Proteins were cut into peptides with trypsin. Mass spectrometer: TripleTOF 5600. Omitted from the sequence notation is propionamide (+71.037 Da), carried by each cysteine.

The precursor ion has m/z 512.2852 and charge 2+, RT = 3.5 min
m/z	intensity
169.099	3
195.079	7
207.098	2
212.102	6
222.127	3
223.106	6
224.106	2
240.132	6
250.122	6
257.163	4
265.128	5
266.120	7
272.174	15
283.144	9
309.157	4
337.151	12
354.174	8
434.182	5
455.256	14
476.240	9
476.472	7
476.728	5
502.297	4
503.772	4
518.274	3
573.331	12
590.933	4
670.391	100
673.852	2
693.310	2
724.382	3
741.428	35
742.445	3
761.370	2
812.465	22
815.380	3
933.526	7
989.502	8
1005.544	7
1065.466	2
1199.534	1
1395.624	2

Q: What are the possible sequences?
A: NPAAPAEVVR [99%]

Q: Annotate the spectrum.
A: 670.391 y6, 741.428 y7, 812.465 y8, 455.256 y9(2+), 337.151 b4-NH3, 573.331 y5, 283.144 b3, 354.174 b4, 195.079 b2-NH3, 212.102 b2, 240.132 int(PAA), 265.128 b3-H2O, 503.772 precursor-NH3(2+), 257.163 y2-NH3, 502.297 y4, 169.099 int(PA)

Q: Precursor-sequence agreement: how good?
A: Since the calculated m/z is 512.2827, the error works out to +4.8 ppm.

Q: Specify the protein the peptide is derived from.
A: N-acetyltaurine hydrolase (A0A8C4HB12), residues 205 to 214.

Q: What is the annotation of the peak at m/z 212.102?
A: The ion at m/z 212.102 is b2, corresponding to the first 2 residues (NP), charge 1+.